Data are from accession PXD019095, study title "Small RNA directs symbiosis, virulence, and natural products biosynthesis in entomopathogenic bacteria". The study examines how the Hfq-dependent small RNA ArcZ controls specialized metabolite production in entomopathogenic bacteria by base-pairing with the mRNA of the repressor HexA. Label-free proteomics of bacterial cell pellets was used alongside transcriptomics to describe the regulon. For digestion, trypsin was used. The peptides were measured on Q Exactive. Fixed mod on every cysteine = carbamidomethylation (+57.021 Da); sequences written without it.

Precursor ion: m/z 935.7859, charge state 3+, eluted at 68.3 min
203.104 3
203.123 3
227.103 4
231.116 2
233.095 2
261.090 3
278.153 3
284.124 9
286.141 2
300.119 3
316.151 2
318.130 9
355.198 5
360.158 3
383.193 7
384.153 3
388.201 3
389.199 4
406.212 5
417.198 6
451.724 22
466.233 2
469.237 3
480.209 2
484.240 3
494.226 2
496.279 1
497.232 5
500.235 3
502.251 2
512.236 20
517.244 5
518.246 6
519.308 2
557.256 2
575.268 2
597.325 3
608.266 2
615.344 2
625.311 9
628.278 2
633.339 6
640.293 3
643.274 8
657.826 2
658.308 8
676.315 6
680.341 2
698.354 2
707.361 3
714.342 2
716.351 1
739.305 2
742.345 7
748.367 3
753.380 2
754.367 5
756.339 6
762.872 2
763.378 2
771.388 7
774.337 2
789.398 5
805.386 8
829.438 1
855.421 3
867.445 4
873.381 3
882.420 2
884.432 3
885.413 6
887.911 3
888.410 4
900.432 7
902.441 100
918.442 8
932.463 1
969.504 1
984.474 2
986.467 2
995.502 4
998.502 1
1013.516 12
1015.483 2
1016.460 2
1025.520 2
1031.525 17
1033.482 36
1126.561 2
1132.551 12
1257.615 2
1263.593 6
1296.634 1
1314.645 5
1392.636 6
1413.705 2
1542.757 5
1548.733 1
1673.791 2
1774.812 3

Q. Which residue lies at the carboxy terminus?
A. K (lysine).

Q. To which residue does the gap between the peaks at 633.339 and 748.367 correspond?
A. The separation is 115.028, consistent with aspartate (D) at residue mass 115.027.

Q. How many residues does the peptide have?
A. Number of residues: 26.

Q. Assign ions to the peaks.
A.
203.10: b2
203.12: int. MV-CO
227.10: int. PE
231.12: int. MV
233.10: int. EM-CO
261.09: int. EM
278.15: y2
284.12: int. PEG
286.14: int. EGV
300.12: b3-H2O
316.15: int. TDV
318.13: b3
360.16: int. VEM
383.19: int. PEGV
384.15: int. PGDN
388.20: y3-H2O
389.20: a4
406.21: y3
417.20: b4
451.72: y8^2
497.23: int. PGDNI
500.24: b5-H2O
512.24: int. PEGVE
517.24: y9^2
518.25: b5
557.26: b6-H2O
575.27: b6
633.34: y5
643.27: int. PEGVEM
658.31: b7-H2O
676.32: b7
748.37: y6
771.39: b8-H2O
789.40: b8
805.39: y7
884.43: y8-H2O
885.41: y8-NH3
887.91: y16^2
888.41: y16^2 M+1
900.43: b9-H2O
902.44: y8
918.44: b9
1013.52: b10-H2O
1016.46: y9-NH3
1031.53: b10
1033.48: y9
1132.55: y10
1257.62: b12
1263.59: y11
1296.63: b13-H2O
1314.65: b13
1392.64: y12
1413.71: b14
1542.76: b15
1548.73: y14
1673.79: b16
1774.81: y16

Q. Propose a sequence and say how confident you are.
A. TTDVTGTIELPEGVEMVMPGDNIQMK
Est. probability: 99%

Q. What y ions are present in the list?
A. y2, y3, y5, y6, y7, y8, y9, y10, y11, y12, y14 and y16.

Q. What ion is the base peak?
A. Ion: y8. m/z: 902.441. Corresponds to the last 8 residues (PGDNIQMK), charge 1+.

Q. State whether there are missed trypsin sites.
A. Zero missed sites.